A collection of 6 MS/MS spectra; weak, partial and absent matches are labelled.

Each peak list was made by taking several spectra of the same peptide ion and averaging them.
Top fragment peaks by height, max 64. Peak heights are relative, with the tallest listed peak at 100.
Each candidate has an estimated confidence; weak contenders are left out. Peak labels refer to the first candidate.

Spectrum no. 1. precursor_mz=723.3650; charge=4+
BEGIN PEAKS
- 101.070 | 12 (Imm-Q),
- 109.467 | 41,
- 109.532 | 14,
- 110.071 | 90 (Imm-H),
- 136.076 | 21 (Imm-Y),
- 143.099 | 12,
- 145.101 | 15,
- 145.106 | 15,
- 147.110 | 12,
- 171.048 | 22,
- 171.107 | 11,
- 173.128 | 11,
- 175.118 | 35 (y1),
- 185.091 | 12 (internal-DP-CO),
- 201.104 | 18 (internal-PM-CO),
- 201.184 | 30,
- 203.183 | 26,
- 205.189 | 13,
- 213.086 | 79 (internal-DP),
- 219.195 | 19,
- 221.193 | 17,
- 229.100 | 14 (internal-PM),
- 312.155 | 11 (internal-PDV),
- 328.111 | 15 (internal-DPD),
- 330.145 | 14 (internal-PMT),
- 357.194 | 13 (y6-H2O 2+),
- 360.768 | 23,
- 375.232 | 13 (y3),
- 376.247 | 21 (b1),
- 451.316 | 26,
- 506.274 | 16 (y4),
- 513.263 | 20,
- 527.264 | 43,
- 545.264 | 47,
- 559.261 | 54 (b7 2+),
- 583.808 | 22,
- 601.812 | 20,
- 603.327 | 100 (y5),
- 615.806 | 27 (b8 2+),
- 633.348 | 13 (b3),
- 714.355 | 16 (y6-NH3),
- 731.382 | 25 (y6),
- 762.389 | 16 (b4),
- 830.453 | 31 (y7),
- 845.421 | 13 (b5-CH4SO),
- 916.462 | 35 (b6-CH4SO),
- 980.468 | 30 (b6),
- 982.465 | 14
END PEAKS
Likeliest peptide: [iTRAQ8plex]-AQEEM[Oxidation]AHLLYGADPDVVQPMTVR
Assignment confidence: confident
Could also be: none found

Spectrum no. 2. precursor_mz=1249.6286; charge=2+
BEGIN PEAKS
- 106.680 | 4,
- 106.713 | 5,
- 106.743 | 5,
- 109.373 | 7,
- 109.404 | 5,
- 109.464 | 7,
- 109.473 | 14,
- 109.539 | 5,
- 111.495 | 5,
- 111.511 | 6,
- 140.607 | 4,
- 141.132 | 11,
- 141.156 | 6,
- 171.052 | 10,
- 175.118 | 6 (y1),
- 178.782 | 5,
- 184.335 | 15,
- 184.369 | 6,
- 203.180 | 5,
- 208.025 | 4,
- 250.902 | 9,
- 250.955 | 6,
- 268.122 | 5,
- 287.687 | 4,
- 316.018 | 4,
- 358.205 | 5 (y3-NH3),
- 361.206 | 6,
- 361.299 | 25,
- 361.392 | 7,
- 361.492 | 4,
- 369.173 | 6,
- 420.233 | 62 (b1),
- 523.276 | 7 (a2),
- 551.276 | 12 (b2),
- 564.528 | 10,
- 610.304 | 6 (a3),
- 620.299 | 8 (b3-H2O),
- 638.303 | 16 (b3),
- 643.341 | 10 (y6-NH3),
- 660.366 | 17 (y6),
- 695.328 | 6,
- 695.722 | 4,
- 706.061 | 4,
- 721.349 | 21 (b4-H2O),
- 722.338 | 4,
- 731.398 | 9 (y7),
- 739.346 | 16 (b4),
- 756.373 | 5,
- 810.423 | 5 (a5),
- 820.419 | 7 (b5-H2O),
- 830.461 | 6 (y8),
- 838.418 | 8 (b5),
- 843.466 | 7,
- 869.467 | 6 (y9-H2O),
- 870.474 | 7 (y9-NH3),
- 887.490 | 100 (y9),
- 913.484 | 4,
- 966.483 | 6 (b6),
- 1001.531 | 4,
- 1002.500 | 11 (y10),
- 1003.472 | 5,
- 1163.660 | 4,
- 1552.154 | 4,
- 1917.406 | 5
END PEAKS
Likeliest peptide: [iTRAQ8plex]-DMSTVQNATPFN[Deamidated]GVAPSTTVR
Assignment confidence: confident
Could also be: none found

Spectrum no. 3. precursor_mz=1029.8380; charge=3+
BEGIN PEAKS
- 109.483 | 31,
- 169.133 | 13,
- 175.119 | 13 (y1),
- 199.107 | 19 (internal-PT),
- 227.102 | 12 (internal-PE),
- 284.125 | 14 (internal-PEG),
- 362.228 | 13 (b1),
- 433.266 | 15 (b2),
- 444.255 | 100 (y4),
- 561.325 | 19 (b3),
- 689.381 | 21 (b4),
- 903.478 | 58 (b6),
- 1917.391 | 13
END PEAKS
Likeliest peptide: [iTRAQ8plex]-GAQQVN[Deamidated]LPVPEGC[Carbamidomethyl]TDPVAENFDPTAR
Assignment confidence: fairly confident
Could also be: none found

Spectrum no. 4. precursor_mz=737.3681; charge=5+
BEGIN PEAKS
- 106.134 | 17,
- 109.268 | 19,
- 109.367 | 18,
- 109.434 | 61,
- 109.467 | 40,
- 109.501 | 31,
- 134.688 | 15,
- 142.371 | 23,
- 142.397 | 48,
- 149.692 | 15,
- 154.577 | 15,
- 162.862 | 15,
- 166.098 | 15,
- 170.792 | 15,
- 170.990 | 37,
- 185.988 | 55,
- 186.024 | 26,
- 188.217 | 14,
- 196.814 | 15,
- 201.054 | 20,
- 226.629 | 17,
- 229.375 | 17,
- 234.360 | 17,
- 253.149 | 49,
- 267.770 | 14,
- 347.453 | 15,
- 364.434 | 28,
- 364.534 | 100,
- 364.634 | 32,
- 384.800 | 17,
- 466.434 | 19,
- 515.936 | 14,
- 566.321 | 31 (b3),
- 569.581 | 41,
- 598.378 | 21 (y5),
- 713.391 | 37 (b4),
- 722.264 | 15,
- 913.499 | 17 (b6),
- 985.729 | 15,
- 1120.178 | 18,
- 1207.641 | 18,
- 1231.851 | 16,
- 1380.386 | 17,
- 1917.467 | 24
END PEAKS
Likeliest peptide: [iTRAQ8plex]-GFGFVTM[Oxidation]SSVSEVEAAAQQFNGYELDGRPLR
Assignment confidence: tentative
Could also be: none found

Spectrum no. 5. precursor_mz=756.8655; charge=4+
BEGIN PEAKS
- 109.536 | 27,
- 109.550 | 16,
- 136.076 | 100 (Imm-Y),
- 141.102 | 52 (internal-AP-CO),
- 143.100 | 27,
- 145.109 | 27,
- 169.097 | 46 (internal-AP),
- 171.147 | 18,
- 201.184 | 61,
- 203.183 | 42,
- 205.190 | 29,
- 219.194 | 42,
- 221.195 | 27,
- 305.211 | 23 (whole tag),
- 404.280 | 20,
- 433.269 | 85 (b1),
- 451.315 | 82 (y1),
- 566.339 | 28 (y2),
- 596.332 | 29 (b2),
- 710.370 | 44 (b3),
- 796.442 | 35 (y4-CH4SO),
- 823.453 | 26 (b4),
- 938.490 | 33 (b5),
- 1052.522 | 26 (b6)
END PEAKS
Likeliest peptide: [iTRAQ8plex]-QYNLDNMM[Oxidation]DGFYIAPAFM[Oxidation]DK[iTRAQ8plex]
Assignment confidence: tentative
Could also be: [iTRAQ8plex]-QYNLDNM[Oxidation]MDGFYIAPAFM[Oxidation]DK[iTRAQ8plex] (tentative); [iTRAQ8plex]-QYNLDNM[Oxidation]M[Oxidation]DGFYIAPAFMDK[iTRAQ8plex] (doubtful)
Positional isomers that this scan does not fully resolve.

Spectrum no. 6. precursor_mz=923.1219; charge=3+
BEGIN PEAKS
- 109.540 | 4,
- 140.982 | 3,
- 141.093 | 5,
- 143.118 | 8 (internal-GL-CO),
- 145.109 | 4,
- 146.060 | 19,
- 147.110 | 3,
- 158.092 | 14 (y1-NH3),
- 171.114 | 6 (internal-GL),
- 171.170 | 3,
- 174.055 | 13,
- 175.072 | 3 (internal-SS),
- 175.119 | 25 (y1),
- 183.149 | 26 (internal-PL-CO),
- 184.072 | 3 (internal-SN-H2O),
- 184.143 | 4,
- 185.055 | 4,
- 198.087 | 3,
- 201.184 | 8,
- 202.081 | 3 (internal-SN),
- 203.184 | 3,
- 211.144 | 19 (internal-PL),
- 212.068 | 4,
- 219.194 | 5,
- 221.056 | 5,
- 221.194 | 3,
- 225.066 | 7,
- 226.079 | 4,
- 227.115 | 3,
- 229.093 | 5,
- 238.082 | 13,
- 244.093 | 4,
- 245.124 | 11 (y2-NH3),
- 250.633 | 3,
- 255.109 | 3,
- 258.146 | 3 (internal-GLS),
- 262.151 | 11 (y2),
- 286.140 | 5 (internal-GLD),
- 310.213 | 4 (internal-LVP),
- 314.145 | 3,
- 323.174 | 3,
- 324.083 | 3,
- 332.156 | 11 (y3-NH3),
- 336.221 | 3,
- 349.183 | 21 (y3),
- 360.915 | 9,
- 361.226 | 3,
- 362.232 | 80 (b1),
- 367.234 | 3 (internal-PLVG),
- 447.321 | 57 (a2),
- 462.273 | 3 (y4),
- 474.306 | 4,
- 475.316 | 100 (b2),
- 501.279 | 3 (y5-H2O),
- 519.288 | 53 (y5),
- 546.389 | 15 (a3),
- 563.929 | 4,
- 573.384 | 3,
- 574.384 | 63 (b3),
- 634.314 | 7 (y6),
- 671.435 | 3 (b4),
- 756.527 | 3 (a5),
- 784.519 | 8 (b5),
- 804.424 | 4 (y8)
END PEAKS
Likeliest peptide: [iTRAQ8plex]-GLVPLVGSNN[Deamidated]ESW[Oxidation]C[Carbamidomethyl]Q[Deamidated]GLDGLSSR
Assignment confidence: doubtful
Could also be: [iTRAQ8plex]-GLVPLVGSN[Deamidated]N[Deamidated]ESW[Oxidation]C[Carbamidomethyl]QGLDGLSSR (doubtful); [iTRAQ8plex]-GLVPLVGSN[Deamidated]NESW[Oxidation]C[Carbamidomethyl]Q[Deamidated]GLDGLSSR (doubtful)
Positional isomers that this scan does not fully resolve.

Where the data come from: Sample: Arabidopsis thaliana. The peptide ions were fragmented by HCD.